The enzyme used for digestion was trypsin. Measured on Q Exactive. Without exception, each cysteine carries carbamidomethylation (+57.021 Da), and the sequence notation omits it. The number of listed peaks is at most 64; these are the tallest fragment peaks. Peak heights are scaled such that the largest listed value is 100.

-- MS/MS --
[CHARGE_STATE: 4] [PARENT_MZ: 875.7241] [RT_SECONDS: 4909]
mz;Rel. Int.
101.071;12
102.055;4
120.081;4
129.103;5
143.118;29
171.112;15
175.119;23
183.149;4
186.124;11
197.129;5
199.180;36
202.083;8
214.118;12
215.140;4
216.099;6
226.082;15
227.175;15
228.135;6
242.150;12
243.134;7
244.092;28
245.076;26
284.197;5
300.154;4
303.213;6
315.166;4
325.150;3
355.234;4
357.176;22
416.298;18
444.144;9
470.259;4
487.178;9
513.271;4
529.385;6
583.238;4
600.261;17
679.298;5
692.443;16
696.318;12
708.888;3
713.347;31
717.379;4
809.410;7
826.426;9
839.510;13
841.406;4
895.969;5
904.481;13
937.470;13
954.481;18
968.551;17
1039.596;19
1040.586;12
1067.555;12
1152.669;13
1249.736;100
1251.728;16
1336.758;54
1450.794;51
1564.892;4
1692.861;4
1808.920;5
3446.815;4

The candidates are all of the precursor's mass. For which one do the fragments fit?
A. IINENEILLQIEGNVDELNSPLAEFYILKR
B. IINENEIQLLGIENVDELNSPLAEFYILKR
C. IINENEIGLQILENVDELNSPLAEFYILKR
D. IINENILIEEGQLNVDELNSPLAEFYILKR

B: IINENEIQLLGIENVDELNSPLAEFYILKR.

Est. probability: 0.99
Fragment annotation:
| m/z | ion |
|---|---|
| 175.12 | y1 |
| 303.21 | y2 |
| 416.30 | y3 |
| 529.39 | y4 |
| 692.44 | y5 |
| 839.51 | y6 |
| 968.55 | y7 |
| 1039.60 | y8 |
| 1152.67 | y9 |
| 1249.74 | y10 |
| 1336.76 | y11 |
| 1450.79 | y12 |
| 904.48 | y15^2 |
| 717.38 | y18^3 |
| 227.18 | b2 |
| 470.26 | b4 |
| 713.35 | b6 |
| 826.43 | b7 |
| 954.48 | b8 |
| 1067.56 | b9 |
| 895.97 | y15-NH3^2 |
| 696.32 | b6-NH3 |
| 809.41 | b7-NH3 |
| 937.47 | b8-NH3 |
| 199.18 | a2 |
| 143.12 | int LG-CO |
| 171.11 | int LG |
| 186.12 | int NV-CO |
| 202.08 | int NS |
| 214.12 | int NV |
| 215.14 | int EI-CO |
| 216.10 | int NE-CO |
| 226.08 | int NE-H2O |
| 228.14 | int IN |
| 242.15 | int IQ |
| 243.13 | int EI |
| 244.09 | int NE |
| 245.08 | int DE |
| 284.20 | int LLG |
| 300.15 | int GIE |
| 315.17 | int LNS |
| 355.23 | int IQL |
| 357.18 | int INE |
| 487.18 | int NENE |
| 101.07 | imm Q |
| 102.06 | imm E |
| 120.08 | imm F |